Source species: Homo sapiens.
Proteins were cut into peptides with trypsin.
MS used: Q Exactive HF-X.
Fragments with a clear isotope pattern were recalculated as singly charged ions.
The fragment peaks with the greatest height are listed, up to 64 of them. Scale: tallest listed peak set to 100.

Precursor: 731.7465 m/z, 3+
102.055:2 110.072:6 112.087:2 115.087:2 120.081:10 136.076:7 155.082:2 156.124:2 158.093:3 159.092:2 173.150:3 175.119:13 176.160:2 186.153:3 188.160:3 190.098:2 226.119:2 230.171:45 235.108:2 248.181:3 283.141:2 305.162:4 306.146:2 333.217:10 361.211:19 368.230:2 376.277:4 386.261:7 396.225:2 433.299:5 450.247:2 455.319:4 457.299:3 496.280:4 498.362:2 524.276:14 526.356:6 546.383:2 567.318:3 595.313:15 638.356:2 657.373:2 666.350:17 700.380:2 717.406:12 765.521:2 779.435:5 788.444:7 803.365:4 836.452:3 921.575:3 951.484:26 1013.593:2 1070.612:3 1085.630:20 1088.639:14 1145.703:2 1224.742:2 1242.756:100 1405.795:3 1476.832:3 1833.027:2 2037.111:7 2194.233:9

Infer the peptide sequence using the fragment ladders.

Converting the precursor at m/z 731.7465 (3+) to neutral mass gives 2192.218 Da.

y series, C-terminal end first, starting from the mass of water plus a proton (19.018):
y1 175.119: +156.101 = R
y? 450.247: +275.128 = a gap, perhaps F + Q
y? 717.406: +267.159 = residues left unassigned
y? 788.444: +71.038 = A
y? 1145.703: +357.259 = K(+229.16)
y? 1242.756: +97.053 = P
y? 1833.027: +590.271 = residues left unassigned
Final y -> MH+: 360.20 = M with the terminal +229.16

b series from the N-terminal end, starting value H+ (1.007):
b1 361.211: +360.204 = M with the terminal +229.16
b2 524.276: +163.065 = Y
b3 595.313: +71.037 = A
b4 666.350: +71.037 = A
b5 779.435: +113.085 = L/I
b6 836.452: +57.017 = G
b7 951.484: +115.032 = D
b9 1405.795: +454.311 = a gap, perhaps K(+229.16) + P
b10 1476.832: +71.037 = A

Together the steps give [+229.1629]-MYAALGDPK[+229.1629]A<gap 267.159><gap 275.128>R, with each open stretch written as its mass. L = Leu or Ile.

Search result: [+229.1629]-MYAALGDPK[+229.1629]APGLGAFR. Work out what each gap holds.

267.159 = PGL (calculated 267.158)
275.128 = GAF (calculated 275.127)
The whole peptide comes to 2192.218 Da, against 2192.218 measured.

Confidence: 0.99
Fragment ions: {"immonium R-NH3": 112.087, "immonium F": 120.081, "immonium Y": 136.076, "int. PG": 155.082, "y1-NH3": 158.093, "y1": 175.119, "int. APG": 226.119, "cleaved tag": 230.171, "int. YA": 235.108, "y2-NH3": 305.162, "int. YAA": 306.146, "a1": 333.217, "b1": 361.211, "int. PGLGA": 396.225, "y4": 450.247, "int. PK[+229.1629]": 455.319, "a2": 496.280, "b2": 524.276, "int. PK[+229.1629]A": 526.356, "a3": 567.318, "b3": 595.313, "a4": 638.356, "b4": 666.350, "y7-NH3": 700.380, "y7": 717.406, "b5": 779.435, "y8": 788.444, "b6": 836.452, "b7": 951.484, "y9": 1145.703, "y10": 1242.756, "b9": 1405.795, "b10": 1476.832, "y16": 1833.027}